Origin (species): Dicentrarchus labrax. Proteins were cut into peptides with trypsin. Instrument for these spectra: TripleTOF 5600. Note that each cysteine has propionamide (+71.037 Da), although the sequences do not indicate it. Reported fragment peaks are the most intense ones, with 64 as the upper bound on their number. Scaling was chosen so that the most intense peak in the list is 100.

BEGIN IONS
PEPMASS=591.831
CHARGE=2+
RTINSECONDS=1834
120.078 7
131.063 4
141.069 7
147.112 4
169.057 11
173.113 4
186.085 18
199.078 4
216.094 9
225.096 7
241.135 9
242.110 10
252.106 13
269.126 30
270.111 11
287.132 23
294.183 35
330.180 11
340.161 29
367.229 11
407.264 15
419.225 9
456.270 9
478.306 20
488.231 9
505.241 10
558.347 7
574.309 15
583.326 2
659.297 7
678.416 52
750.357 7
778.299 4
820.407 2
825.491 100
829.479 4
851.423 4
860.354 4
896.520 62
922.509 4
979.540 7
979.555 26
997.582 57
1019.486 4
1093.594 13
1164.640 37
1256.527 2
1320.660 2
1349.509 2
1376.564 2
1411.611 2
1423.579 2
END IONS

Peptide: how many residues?
Peptide length = 11 residues.

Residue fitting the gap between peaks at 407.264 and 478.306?
The gap amounts to 71.042; the matching residue is alanine (A) at residue mass 71.037.

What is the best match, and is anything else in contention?
ANTAFSLALFK
Conf.: confident

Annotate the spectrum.
y1 (147.112) | y2 (294.183) | y3 (407.264) | y4 (478.306) | y6 (678.416) | y7 (825.491) | y8 (896.520) | y9 (997.582) | b2 (186.085) | b3 (287.132) | b5 (505.241) | y9-H2O (979.555) | y10-H2O (1093.594) | b3-H2O (269.126) | b3-NH3 (270.111) | b4-H2O (340.161) | parent-NH3 2+ (583.326) | internal-AFSL (419.225)

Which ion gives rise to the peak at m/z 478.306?
The peak at m/z 478.306 belongs to y4, i.e. the last 4 residues (ALFK), charge 1+.